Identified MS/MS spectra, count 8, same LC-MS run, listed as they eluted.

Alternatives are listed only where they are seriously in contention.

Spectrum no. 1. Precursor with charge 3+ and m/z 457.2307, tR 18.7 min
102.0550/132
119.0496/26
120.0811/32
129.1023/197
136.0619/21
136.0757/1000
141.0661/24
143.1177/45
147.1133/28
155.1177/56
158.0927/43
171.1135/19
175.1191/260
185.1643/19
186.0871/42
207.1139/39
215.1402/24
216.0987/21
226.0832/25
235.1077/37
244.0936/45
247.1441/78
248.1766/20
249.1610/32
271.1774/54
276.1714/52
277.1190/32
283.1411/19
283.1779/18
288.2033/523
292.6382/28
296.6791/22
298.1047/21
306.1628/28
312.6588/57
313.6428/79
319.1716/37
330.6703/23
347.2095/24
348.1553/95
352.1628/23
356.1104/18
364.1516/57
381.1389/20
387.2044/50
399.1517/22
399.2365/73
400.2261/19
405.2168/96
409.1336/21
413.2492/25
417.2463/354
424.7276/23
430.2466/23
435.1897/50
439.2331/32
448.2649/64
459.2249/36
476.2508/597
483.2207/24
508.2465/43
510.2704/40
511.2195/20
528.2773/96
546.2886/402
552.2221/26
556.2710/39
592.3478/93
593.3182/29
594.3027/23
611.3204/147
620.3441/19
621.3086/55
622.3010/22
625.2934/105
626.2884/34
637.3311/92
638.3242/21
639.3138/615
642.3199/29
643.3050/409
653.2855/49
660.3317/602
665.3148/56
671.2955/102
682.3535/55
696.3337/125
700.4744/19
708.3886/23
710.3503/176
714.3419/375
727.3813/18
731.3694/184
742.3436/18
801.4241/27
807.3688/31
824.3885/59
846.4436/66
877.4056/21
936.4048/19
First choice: KFEAYANEEIR - high, 99%
Organism: Cellulophaga lytica | Order not shown by the fragments: K1-F2
Annotated peaks:
mz,ion
102.0550,imm(E)
120.0811,imm(F)
136.0757,imm(Y)
158.0927,y1-NH3
175.1191,y1
186.0871,int(AN)
207.1139,int(AY-CO)
216.0987,int(NE-CO)
226.0832,int(NE-H2O)
235.1077,int(AY)
244.0936,int(NE)
248.1766,a2
271.1774,y2-NH3
276.1714,b2
277.1190,int(FE)
288.2033,y2
330.6703,y5^2+
348.1553,int(FEA)
364.1516,int(EAY)
387.2044,b3-H2O
399.2365,y3-H2O
405.2168,b3
417.2463,y3
435.1897,int(EAYA)
459.2249,b4-NH3
476.2508,b4
511.2195,int(FEAY)
528.2773,y4-H2O
546.2886,y4
611.3204,a5
621.3086,b5-H2O
639.3138,b5
642.3199,y5-H2O
643.3050,y5-NH3
660.3317,y5
682.3535,a6
710.3503,b6
714.3419,y6-NH3
731.3694,y6
807.3688,b7-NH3
824.3885,b7
877.4056,y7-NH3
936.4048,b8-NH3

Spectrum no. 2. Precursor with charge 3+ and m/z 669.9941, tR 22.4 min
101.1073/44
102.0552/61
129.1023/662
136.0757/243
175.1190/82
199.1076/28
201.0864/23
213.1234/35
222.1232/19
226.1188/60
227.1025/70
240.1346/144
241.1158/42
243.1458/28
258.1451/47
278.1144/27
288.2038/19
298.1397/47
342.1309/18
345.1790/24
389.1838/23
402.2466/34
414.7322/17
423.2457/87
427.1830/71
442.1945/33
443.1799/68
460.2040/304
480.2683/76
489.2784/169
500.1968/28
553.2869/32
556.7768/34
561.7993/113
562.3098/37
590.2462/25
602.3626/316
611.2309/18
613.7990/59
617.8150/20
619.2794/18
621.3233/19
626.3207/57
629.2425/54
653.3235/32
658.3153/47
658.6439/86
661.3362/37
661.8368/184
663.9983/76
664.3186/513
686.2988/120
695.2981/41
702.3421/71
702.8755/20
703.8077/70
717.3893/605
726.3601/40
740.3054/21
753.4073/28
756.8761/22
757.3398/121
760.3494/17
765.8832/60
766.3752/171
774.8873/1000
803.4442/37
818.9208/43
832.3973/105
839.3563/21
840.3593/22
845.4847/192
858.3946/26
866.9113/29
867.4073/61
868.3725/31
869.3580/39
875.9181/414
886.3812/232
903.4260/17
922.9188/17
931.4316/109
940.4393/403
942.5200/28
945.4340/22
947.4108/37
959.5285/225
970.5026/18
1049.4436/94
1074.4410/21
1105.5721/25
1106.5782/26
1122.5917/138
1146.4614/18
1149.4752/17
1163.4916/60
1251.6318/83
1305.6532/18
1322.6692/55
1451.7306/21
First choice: KESDPEAEYNKDLSNLR - high, 99%
Organism: Cellulophaga lytica | Order not shown by the fragments: none
Annotated peaks:
mz,ion
101.1073,a1
102.0552,imm(E)
136.0757,imm(Y)
175.1190,y1
199.1076,int(PE-CO)
201.0864,int(EA)
227.1025,int(PE)
240.1346,b2-H2O
241.1158,b2-NH3
243.1458,int(NK)
258.1451,b2
278.1144,int(YN)
288.2038,y2
298.1397,int(PEA)
342.1309,int(DPE)
345.1790,b3
402.2466,y3
414.7322,y7-NH3^2+
423.2457,y7^2+
427.1830,int(PEAE)
442.1945,b4-H2O
443.1799,b4-NH3
460.2040,b4
480.2683,y8^2+
489.2784,y4
553.2869,y9-NH3^2+
561.7993,y9^2+
590.2462,int(PEAEY)
602.3626,y5
626.3207,y10^2+
653.3235,y11-NH3^2+
661.8368,y11^2+
664.3186,p-NH3^3+
686.2988,b6
695.2981,b12-NH3^2+
703.8077,b12^2+
717.3893,y6
726.3601,y12^2+
740.3054,b7-NH3
757.3398,b7
760.3494,b13^2+
765.8832,y13-H2O^2+
766.3752,y13-NH3^2+
774.8873,y13^2+
832.3973,y14^2+
845.4847,y7
866.9113,y15-H2O^2+
867.4073,y15-NH3^2+
868.3725,b8-H2O
869.3580,b8-NH3
875.9181,y15^2+
886.3812,b8
931.4316,y16-H2O^2+
940.4393,y16^2+
959.5285,y8
1049.4436,b9
1105.5721,y9-NH3
1106.5782,y9-NH3 M+1
1122.5917,y9
1146.4614,b10-NH3
1163.4916,b10
1251.6318,y10
1305.6532,y11-NH3
1322.6692,y11

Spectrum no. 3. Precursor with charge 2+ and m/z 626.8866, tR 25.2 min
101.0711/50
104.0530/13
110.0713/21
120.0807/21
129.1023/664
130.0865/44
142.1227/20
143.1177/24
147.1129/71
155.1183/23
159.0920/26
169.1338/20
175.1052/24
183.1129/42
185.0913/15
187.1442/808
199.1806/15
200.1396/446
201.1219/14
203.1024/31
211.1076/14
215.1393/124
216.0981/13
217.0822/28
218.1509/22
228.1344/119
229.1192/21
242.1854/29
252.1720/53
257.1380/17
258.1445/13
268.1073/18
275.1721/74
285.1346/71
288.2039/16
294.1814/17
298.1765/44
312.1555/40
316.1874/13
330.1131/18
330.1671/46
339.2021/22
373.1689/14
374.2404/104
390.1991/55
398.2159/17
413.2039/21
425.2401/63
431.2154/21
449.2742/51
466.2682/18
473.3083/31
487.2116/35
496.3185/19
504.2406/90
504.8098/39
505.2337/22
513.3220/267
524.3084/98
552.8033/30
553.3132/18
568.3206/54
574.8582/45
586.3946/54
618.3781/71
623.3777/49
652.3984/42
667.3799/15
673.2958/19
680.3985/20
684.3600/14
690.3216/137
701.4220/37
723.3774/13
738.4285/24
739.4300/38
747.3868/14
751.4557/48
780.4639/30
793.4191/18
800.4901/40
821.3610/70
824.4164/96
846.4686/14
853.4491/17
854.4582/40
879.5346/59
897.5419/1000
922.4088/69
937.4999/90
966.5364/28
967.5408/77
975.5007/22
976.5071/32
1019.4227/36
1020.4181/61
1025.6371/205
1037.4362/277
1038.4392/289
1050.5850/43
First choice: NIKPVDLVVGAK - high, 99%
Organism: Cellulophaga lytica | Order not shown by the fragments: N1-I2
Annotated peaks:
mz,ion
129.1023,y1-H2O
130.0865,y1-NH3
147.1129,y1
200.1396,a2
201.1219,y2-NH3
211.1076,b2-NH3
218.1509,y2
228.1344,b2
258.1445,y3-NH3
275.1721,y3
312.1555,int(PVD)
339.2021,b3-NH3
374.2404,y4
425.2401,int(PVDL)
449.2742,y9^2+
473.3083,y5
504.8098,y10-NH3^2+
513.3220,y10^2+
524.3084,int(PVDLV)
586.3946,y6
618.3781,p-NH3^2+
623.3777,int(PVDLVV)
667.3799,b6
701.4220,y7
780.4639,b7
800.4901,y8
879.5346,b8
897.5419,y9
1025.6371,y10
Further peaks fit a co-eluting peptide: TIDTMWNNEK (2+), giving b2 215.1393, b3 330.1671, y3 390.1991, b4 431.2154, y4 504.2406, y5 690.3216, y6 821.3610, y7 922.4088, y8 1037.4362

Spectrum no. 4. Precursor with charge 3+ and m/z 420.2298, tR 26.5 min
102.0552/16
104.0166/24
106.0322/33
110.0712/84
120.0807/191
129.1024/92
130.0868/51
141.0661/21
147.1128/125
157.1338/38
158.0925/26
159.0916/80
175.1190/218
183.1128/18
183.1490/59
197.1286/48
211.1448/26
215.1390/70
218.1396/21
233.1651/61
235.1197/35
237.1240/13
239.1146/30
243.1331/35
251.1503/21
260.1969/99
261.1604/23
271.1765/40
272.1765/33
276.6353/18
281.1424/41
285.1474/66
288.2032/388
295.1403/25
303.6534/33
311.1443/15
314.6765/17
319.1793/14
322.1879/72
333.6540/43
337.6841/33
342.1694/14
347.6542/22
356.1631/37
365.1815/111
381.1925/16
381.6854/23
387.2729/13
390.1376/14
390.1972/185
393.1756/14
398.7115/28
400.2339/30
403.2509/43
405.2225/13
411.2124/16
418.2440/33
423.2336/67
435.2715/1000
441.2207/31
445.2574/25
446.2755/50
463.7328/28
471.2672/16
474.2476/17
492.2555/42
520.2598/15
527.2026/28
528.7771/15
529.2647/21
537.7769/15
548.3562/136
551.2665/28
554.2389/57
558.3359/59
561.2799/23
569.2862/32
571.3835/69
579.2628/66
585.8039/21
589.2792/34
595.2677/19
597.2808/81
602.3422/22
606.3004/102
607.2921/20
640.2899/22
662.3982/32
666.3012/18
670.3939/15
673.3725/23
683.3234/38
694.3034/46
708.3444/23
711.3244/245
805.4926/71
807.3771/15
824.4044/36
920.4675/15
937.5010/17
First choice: ALHTC[+71.0371]NIFLR - fairly high, 90%
Organism: Cellulophaga lytica
Annotated peaks:
mz,ion
110.0712,imm(H)
120.0807,imm(F)
157.1338,a2
158.0925,y1-NH3
175.1190,y1
218.1396,y3^2+
233.1651,int(IF-CO)
239.1146,int(HT)
251.1503,int(LH)
261.1604,int(IF)
271.1765,y2-NH3
288.2032,y2
322.1879,b3
347.6542,b6-NH3^2+
356.1631,b6^2+
405.2225,b4-H2O
418.2440,y3-NH3
423.2336,b4
435.2715,y3
527.2026,int(HTC[+71.0371]N)
528.7771,y8-H2O^2+
529.2647,y8-NH3^2+
537.7769,y8^2+
548.3562,y4
569.2862,a5
585.8039,y9-NH3^2+
597.2808,b5
662.3982,y5
694.3034,b6-NH3
711.3244,b6
807.3771,b7-NH3
824.4044,b7
920.4675,y7-NH3
937.5010,y7

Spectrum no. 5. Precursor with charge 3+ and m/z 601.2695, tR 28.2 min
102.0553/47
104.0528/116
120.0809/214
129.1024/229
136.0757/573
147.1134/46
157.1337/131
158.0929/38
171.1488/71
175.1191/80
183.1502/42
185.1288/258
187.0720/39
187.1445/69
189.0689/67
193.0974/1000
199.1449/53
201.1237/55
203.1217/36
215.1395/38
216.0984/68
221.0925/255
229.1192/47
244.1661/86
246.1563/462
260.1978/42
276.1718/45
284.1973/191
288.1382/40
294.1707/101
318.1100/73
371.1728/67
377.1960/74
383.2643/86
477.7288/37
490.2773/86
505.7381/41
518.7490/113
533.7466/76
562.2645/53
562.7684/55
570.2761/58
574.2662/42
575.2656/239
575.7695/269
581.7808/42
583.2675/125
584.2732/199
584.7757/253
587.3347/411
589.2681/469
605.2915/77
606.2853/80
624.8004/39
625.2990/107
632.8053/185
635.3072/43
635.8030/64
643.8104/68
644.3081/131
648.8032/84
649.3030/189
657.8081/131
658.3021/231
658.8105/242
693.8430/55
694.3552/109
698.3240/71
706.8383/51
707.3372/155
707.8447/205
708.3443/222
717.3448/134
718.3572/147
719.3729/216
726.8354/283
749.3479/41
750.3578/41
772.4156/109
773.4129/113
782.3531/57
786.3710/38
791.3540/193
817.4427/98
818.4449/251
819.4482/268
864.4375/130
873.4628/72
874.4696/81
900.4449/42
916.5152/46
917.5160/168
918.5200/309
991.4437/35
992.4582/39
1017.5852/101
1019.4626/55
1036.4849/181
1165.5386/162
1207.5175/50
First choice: GYEGMVEGDFKPMDAR - high, 99%
Organism: Cellulophaga lytica | Order not shown by the fragments: G1-Y2, G8-D9, F10-K11, P12-D14
Annotated peaks:
mz,ion
102.0553,imm(E)
104.0528,imm(M)
120.0809,imm(F)
136.0757,imm(Y)
158.0929,y1-NH3
175.1191,y1
193.0974,a2
221.0925,b2
246.1563,y2
288.1382,int(GMV)
318.1100,int(EGM)
518.7490,y9^2+
574.2662,y10-H2O^2+
583.2675,y10^2+
589.2681,y5
632.8053,y11^2+
698.3240,y12^2+
726.8354,y13^2+
782.3531,y14-H2O^2+
791.3540,y14^2+
864.4375,y7
1019.4626,y9-NH3
1036.4849,y9
1165.5386,y10
Further peaks fit a co-eluting peptide: ALVVVLDNAASK (2+), giving y1 147.1134, b2 185.1288, b3 284.1973, b4 383.2643, y6 605.2915, y8 817.4427, y9 916.5152

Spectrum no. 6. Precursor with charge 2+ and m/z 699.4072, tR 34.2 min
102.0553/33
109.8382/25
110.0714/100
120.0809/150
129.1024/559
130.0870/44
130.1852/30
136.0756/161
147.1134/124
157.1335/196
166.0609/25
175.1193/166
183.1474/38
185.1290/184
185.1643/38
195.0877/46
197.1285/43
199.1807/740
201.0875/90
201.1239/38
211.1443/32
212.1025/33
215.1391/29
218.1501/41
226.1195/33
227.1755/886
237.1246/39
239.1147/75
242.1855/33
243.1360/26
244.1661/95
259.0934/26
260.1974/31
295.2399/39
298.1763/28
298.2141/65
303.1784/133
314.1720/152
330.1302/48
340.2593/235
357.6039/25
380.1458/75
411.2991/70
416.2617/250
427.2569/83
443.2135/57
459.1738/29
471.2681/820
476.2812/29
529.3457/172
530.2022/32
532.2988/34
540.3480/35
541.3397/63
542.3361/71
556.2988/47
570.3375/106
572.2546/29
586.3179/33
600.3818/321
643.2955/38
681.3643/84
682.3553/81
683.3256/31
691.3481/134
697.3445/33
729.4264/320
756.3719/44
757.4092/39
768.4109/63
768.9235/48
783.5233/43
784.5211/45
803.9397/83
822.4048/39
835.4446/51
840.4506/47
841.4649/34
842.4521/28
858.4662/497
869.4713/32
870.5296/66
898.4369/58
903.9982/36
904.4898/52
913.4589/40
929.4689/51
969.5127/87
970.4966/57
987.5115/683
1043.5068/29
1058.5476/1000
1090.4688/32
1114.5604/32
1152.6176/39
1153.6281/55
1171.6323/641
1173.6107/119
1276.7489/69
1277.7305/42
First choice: LLLAEEEAIIQR - high, 99%
Organism: Cellulophaga lytica | Order not shown by the fragments: none
Annotated peaks:
mz,ion
102.0553,imm(E)
157.1335,int(LA-CO)
175.1193,y1
185.1290,int(LA)
199.1807,a2
201.0875,int(AE)
227.1755,b2
259.0934,int(EE)
298.2141,int(LLA)
303.1784,y2
314.1720,int(LAE)
330.1302,int(AEE)
340.2593,b3
411.2991,b4
416.2617,y3
427.2569,int(LLAE)
443.2135,int(LAEE)
459.1738,int(AEEE)
529.3457,y4
586.3179,y10^2+
600.3818,y5
729.4264,y6
840.4506,y7-H2O
858.4662,y7
987.5115,y8
1058.5476,y9
1153.6281,y10-H2O
1171.6323,y10

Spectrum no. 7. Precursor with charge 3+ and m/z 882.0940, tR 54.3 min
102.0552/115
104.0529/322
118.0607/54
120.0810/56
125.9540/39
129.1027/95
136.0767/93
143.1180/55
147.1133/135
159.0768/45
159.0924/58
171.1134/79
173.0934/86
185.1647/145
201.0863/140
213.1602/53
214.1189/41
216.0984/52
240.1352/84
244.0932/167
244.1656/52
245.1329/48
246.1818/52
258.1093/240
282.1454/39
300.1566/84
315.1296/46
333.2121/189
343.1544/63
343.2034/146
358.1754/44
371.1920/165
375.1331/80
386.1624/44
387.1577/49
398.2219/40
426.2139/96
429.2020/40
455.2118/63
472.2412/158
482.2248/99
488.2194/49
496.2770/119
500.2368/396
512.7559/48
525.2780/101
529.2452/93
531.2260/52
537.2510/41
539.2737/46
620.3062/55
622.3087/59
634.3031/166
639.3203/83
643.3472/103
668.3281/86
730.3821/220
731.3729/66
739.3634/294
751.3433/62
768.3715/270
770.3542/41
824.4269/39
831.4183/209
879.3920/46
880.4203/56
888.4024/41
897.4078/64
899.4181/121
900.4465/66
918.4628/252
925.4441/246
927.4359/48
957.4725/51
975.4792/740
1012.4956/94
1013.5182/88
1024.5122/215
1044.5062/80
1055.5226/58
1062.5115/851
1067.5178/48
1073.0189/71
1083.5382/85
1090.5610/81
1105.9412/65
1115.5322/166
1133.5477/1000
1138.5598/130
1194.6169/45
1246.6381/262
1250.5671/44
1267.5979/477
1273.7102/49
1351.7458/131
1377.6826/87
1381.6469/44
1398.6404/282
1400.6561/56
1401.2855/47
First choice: AEGLEPAAWVNEMIASGSTSFYSVK - high, 99%
Organism: Cellulophaga lytica | Order not shown by the fragments: A1-E2, P6-A7
Annotated peaks:
mz,ion
102.0552,imm(E)
104.0529,imm(M)
120.0810,imm(F)
129.1027,y1-H2O
136.0767,imm(Y)
143.1180,int(GL-CO)
147.1133,y1
159.0768,int(AS)
159.0924,imm(W)
171.1134,int(GL)
173.0934,a2
201.0863,b2
214.1189,int(VN)
216.0984,int(ASG)
240.1352,int(PAA)
244.0932,int(NE)
245.1329,int(MI)
246.1818,y2
258.1093,b3
282.1454,int(EGL-H2O)
300.1566,int(EGL)
333.2121,y3
371.1920,b4
375.1331,int(NEM)
426.2139,int(PAAW)
429.2020,int(EGLE)
472.2412,a5
482.2248,b5-H2O
488.2194,int(NEMI)
496.2770,y4
500.2368,b5
529.2452,int(WVNE)
643.3472,y5
668.3281,b7
730.3821,y6
739.3634,b8
831.4183,y7
900.4465,y8-H2O
918.4628,y8
925.4441,b9
957.4725,y9-H2O
975.4792,y9
1024.5122,b10
1044.5062,y10-H2O
1062.5115,y10
1073.0189,y20^2+
1115.5322,y11-H2O
1133.5477,y11
1138.5598,b11
1246.6381,y12
1250.5671,b12-NH3
1267.5979,b12
1377.6826,y13
1398.6404,b13

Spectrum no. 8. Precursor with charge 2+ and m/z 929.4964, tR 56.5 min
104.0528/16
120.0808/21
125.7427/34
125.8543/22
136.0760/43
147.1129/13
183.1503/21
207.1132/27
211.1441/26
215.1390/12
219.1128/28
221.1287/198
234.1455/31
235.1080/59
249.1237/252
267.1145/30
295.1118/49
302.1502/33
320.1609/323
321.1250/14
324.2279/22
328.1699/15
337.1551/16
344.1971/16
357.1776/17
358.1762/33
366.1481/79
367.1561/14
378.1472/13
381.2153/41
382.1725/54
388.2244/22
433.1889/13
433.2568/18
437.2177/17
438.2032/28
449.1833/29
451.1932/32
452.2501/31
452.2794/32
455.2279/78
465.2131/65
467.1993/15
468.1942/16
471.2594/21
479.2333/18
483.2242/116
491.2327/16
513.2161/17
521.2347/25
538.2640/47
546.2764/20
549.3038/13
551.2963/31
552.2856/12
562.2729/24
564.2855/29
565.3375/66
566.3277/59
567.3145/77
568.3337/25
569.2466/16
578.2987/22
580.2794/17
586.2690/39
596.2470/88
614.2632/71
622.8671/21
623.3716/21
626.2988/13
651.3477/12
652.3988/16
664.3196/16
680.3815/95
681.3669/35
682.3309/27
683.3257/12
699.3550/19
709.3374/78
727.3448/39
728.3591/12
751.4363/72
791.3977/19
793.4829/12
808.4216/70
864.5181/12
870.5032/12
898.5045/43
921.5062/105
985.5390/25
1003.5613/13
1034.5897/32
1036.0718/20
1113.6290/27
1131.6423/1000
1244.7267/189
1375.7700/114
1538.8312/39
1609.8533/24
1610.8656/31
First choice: TFAYMLPILQDLAFSK - high, 99%
Organism: Cellulophaga lytica | Order not shown by the fragments: T1-F2, Q10-D11
Annotated peaks:
mz,ion
104.0528,imm(M)
120.0808,imm(F)
136.0760,imm(Y)
147.1129,y1
183.1503,int(LP-CO)
207.1132,int(AY-CO)
211.1441,int(LP)
219.1128,int(FA)
221.1287,a2
234.1455,y2
235.1080,int(AY)
249.1237,b2
267.1145,int(YM-CO)
295.1118,int(YM)
302.1502,b3-H2O
320.1609,b3
324.2279,int(LPI)
357.1776,int(LQD)
366.1481,int(AYM)
381.2153,y3
452.2501,y4
455.2279,a4
465.2131,b4-H2O
479.2333,int(AYML)
483.2242,b4
513.2161,int(FAYM)
565.3375,y5
566.3277,y10^2+
567.3145,int(PILQD)
586.2690,a5
614.2632,b5
622.8671,y11^2+
623.3716,y11^2+ M+1
699.3550,a6
709.3374,b6-H2O
727.3448,b6
791.3977,y7-NH3
808.4216,y7
921.5062,y8
1034.5897,y9
1113.6290,y10-H2O
1131.6423,y10
1244.7267,y11
1375.7700,y12
1538.8312,y13

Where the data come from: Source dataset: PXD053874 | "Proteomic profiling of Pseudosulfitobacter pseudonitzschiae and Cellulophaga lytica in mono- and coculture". The study's record names Cellulophaga lytica and Pseudosulfitobacter pseudonitzschiae. Experimental condition: material: cells from agar colonies; medium: RMAR agar (1.2% agar). Digestion protease: trypsin. For these measurements the instrument was Orbitrap Exploris 480 and fragmentation was done by HCD.